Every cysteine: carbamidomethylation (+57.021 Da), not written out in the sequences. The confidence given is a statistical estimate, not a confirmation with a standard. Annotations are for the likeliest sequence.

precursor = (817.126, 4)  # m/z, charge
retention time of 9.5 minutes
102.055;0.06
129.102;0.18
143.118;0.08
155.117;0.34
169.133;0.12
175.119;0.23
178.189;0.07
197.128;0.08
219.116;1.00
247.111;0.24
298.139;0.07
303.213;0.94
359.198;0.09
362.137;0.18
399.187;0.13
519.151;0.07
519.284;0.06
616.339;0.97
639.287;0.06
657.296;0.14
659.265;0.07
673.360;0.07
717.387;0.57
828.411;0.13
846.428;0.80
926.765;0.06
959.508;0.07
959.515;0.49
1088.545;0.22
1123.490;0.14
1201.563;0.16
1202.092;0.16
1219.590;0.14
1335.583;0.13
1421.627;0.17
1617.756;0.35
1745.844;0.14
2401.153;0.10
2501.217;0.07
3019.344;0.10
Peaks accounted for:
  175.119 y1
  303.213 y2
  519.284 y4
  616.339 y5
  717.387 y6
  359.198 y6^2
  846.428 y7
  959.515 y8
  1088.545 y9
  1219.590 y10
  1617.756 y14
  1745.844 y15
  1201.563 y21^2
  2501.217 y22
  3019.344 y26
  247.111 b2
  362.137 b3
  828.411 y7-H2O
  298.139 b3-CH4SO
  219.116 a2
  169.133 PV-CO internal
  197.128 PV internal
  399.187 PVSD internal
  519.151 DENC internal
  659.265 PVSDME internal
  102.055 immonium E
Top candidate: M[Oxidation]VDENCVGFDHTVKPVSDMELETPTDKR (secure, 99%)
Modifications: oxidation on M1
Explained intensity: 81%
Cleavages seen: 15 of 27

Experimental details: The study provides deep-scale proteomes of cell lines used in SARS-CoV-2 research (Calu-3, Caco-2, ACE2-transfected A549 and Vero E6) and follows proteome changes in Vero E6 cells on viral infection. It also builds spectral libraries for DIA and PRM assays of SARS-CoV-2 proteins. The sample was digested using trypsin. The instrument in this experiment was Orbitrap Fusion Lumos.